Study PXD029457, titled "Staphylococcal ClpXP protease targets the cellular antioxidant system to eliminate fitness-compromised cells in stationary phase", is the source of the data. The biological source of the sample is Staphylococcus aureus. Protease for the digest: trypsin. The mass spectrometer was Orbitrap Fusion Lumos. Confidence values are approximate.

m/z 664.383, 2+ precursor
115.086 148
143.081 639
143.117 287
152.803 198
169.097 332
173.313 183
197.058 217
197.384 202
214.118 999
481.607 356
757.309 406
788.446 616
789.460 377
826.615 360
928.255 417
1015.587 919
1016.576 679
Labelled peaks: 214.118 b2; 1015.587 y9
Best candidate: VNVSELKPVQSK (weak)
Precursor neutral mass: 1326.751 Da